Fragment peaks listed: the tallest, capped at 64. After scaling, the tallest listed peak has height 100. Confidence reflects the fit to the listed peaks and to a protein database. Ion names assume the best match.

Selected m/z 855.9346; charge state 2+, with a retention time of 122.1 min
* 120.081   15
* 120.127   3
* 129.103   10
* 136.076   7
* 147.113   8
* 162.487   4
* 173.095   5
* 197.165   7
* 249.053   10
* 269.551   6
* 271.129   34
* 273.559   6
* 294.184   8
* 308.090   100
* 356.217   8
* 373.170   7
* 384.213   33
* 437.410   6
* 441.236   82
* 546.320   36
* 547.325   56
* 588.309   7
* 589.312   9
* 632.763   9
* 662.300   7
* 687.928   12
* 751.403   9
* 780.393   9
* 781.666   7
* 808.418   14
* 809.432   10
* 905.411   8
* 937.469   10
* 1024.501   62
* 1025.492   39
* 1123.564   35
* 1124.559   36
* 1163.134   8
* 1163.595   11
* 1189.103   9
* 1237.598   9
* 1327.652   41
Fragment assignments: Imm-F = 120.081 | y1-H2O = 129.103 | y1 = 147.113 | b2 = 271.129 | y2 = 294.184 | a3 = 356.217 | internal VSEG = 373.170 | b3 = 384.213 | b4 = 441.236 | b5 = 588.309 | y6 = 751.403 | y7 = 808.418 | y8 = 937.469 | y9 = 1024.501 | y10 = 1123.564 | y10 13C = 1124.559 | y12 = 1327.652
Matches:
#1 (fo)-ELIGFVSEGSQELFK, fairly confident, 90%
Modified residues: formylation on the N-terminus
Chemical formula: C78H119N17O26
Theoretical neutral mass: 1709.8512 Da
Bonds covered: 10 of 14
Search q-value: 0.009
Taxon: Ixodes scapularis

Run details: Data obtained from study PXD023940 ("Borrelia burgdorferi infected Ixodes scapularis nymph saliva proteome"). Experimental condition: organism: Ixodes scapularis; material: saliva. Digestion was done with trypsin. The peptides were measured on Q Exactive.